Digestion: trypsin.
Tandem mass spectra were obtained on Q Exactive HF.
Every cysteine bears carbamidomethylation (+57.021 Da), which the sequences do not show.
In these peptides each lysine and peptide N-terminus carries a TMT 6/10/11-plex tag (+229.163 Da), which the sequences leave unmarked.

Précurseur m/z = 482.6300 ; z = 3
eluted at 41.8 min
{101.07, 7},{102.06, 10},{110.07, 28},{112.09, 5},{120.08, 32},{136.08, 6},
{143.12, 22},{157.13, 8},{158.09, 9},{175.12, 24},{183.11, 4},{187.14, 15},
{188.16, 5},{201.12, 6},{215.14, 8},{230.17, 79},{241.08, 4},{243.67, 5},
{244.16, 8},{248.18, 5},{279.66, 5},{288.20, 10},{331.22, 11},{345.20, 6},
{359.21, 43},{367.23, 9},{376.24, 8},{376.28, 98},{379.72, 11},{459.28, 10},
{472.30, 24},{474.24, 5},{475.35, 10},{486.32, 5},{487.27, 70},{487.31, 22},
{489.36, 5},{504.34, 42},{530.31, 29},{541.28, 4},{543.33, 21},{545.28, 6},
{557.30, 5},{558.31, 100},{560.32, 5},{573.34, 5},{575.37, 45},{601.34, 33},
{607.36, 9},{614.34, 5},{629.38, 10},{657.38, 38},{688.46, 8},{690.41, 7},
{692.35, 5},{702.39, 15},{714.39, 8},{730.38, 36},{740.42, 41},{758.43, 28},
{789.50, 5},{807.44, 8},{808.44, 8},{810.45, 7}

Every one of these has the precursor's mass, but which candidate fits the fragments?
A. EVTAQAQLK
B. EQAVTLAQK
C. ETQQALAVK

EQAVTLAQK, option B. b and y ions matched in the spectrum: 5 for A, 10 for B and 3 for C.

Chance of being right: 99%
Fragment matches:
b3	558.31
y1	376.28
intact tag	230.17
b2	487.27
y3	575.37
b1	359.21
y2	504.34
b5-H2O	740.42
b4	657.38
a3	530.31
b5	758.43
y2-NH3	487.31
internal TL-CO	187.14
a1	331.22
E immonium	102.06
a2	459.28
a4	629.38
y4	688.46
y2-NH3++	244.16
internal TL	215.14
Q immonium	101.07
internal VT	201.12
y5	789.50
y2-H2O	486.32
internal VT-H2O	183.11
b3-NH3	541.28